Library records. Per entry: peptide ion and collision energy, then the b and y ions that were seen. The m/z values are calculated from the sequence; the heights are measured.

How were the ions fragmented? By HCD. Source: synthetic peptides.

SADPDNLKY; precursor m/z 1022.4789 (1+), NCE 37
<peaks>
* (159.076 67) <b2>
* (274.103 97) <b3>
* (310.176 100) <y2>
* (486.183 32) <b5>
* (600.226 54) <b6>
* (749.383 24) <y6>
</peaks>

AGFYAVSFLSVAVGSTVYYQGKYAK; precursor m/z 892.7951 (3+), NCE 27
<peaks>
* (276.134 36) <b3>
* (439.198 25) <b4>
* (510.235 34) <b5>
* (817.433 22) <y15^2>
* (857.452 15) <y7>
* (860.949 40) <y16^2>
* (917.491 28) <y17^2>
* (991.025 49) <y18^2>
* (1020.515 11) <y8>
* (1034.541 100) <y19^2>
* (1084.075 71) <y20^2>
* (1119.583 74) <y9>
* (1119.594 74) <y21^2>
* (1201.126 13) <y22^2>
* (1307.663 15) <y11>
* (1364.684 36) <y12>
* (1463.753 14) <y13>
* (1534.790 20) <y14>
* (1633.858 11) <y15>
</peaks>

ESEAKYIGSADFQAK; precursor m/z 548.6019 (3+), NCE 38
<peaks>
* (147.113 100) <y1>
* (217.082 27) <b2>
* (218.150 38) <y2>
* (247.142 13) <y4^2>
* (346.208 31) <y3>
* (417.162 8) <b4>
* (493.277 68) <y4>
* (608.304 69) <y5>
* (679.341 37) <y6>
* (749.346 10) <b14^2>
* (766.373 29) <y7>
* (823.394 69) <y8>
* (936.479 17) <y9>
* (1099.542 11) <y10>
</peaks>

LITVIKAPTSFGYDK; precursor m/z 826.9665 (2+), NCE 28
<peaks>
* (147.113 21) <y1>
* (227.175 33) <b2>
* (262.140 14) <y2>
* (328.223 40) <b3>
* (425.203 6) <y3>
* (427.292 55) <b4>
* (482.225 11) <y4>
* (540.376 16) <b5>
* (557.282 4) <y10^2>
* (613.824 10) <y11^2>
* (663.359 12) <y12^2>
* (668.471 6) <b6>
* (713.882 70) <y13^2>
* (716.325 8) <y6>
* (739.508 31) <b7>
* (770.424 12) <y14^2>
* (914.425 87) <y8>
* (985.463 100) <y9>
* (1113.557 78) <y10>
* (1226.642 47) <y11>
* (1325.710 11) <y12>
* (1426.758 23) <y13>
</peaks>

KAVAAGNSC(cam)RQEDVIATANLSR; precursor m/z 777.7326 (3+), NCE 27
<peaks>
* (175.119 15) <y1>
* (200.139 16) <b2>
* (299.208 18) <b3>
* (370.245 16) <b4>
* (441.282 15) <b5>
* (489.278 3) <y4>
* (560.315 8) <y5>
* (572.288 5) <b11^2>
* (636.809 8) <b12^2>
* (661.363 18) <y6>
* (694.323 40) <b13^2>
* (732.400 36) <y7>
* (736.894 4) <y13^2>
* (743.857 28) <b14^2>
* (800.399 23) <b15^2>
* (816.910 8) <y14^2>
* (835.918 9) <b16^2>
* (845.484 18) <y8>
* (860.426 7) <y15^2>
* (917.447 12) <y16^2>
* (944.552 24) <y9>
* (945.958 77) <y17^2>
* (981.477 79) <y18^2>
* (1016.995 100) <y19^2>
* (1059.579 5) <y10>
* (1066.529 88) <y20^2>
* (1102.048 81) <y21^2>
</peaks>

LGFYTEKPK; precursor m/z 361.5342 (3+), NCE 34
<peaks>
* (147.113 20) <y1>
* (171.113 11) <b2>
* (244.166 100) <y2>
* (301.679 3) <y5^2>
* (318.181 4) <b3>
* (372.261 35) <y3>
* (383.211 15) <y6^2>
* (456.745 2) <y7^2>
* (485.256 4) <y8^2>
* (501.303 28) <y4>
* (602.351 89) <y5>
* (765.414 63) <y6>
</peaks>

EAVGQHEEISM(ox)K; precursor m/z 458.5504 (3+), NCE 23
<peaks>
* (147.113 1) <y1>
* (201.087 2) <b2>
* (247.636 1) <y4^2>
* (294.148 1) <y2>
* (300.155 1) <b3>
* (376.678 1) <y6^2>
* (381.180 3) <y3>
* (445.208 10) <y7^2>
* (494.264 2) <y4>
* (497.235 1) <b9^2>
* (509.237 4) <y8^2>
* (537.748 100) <y9^2>
* (587.282 20) <y10^2>
* (622.801 2) <y11^2>
* (623.307 2) <y5>
* (752.349 1) <y6>
* (889.408 1) <y7>
</peaks>

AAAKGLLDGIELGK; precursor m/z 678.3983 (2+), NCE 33
<peaks>
* (143.081 23) <b2>
* (147.113 16) <y1>
* (204.134 55) <y2>
* (214.119 10) <b3>
* (317.218 43) <y3>
* (342.214 7) <b4>
* (399.229 20) <b9^2>
* (399.235 20) <b5>
* (446.261 27) <y4>
* (455.771 1) <b10^2>
* (512.319 18) <b6>
* (520.293 1) <b11^2>
* (559.345 3) <y5>
* (571.843 38) <y11^2>
* (607.361 23) <y12^2>
* (616.366 39) <y6>
* (625.403 10) <b7>
* (642.880 8) <y13^2>
* (731.393 27) <y7>
* (740.430 11) <b8>
* (797.452 15) <b9>
* (844.477 39) <y8>
* (910.536 11) <b10>
* (957.562 17) <y9>
* (1014.583 100) <y10>
* (1039.578 20) <b11>
* (1142.678 11) <y11>
* (1152.662 5) <b12>
* (1209.684 2) <b13>
* (1213.715 6) <y12>
</peaks>

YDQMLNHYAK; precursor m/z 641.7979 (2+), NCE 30
<peaks>
* (147.113 88) <y1>
* (218.150 17) <y2>
* (279.098 37) <b2>
* (381.213 42) <y3>
* (407.156 43) <b3>
* (502.753 33) <y8^2>
* (518.272 30) <y4>
* (560.266 47) <y9^2>
* (632.315 100) <y5>
* (745.399 86) <y6>
* (876.440 64) <y7>
* (1004.498 29) <y8>
* (1119.525 23) <y9>
</peaks>

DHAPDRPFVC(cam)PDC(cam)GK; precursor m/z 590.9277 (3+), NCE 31
<peaks>
* (127.050 2) <b2^2>
* (147.113 10) <y1>
* (204.134 15) <y2>
* (253.093 40) <b2>
* (324.130 19) <b3>
* (346.659 3) <b6^2>
* (364.165 34) <y3>
* (479.192 3) <y4>
* (518.254 2) <b9^2>
* (576.245 22) <y5>
* (598.269 4) <b10^2>
* (618.287 15) <y10^2>
* (675.800 2) <y11^2>
* (724.326 100) <y12^2>
* (759.845 69) <y13^2>
* (835.344 2) <y7>
* (1079.465 7) <y9>
</peaks>

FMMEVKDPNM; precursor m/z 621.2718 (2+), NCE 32
<peaks>
* (150.058 30) <y1>
* (264.101 12) <y2>
* (279.116 94) <b2>
* (361.154 73) <y3>
* (476.181 35) <y4>
* (539.199 19) <b4>
* (604.276 100) <y5>
* (703.344 70) <y6>
* (832.387 43) <y7>
* (881.390 24) <b7>
* (963.427 66) <y8>
* (1094.468 15) <y9>
</peaks>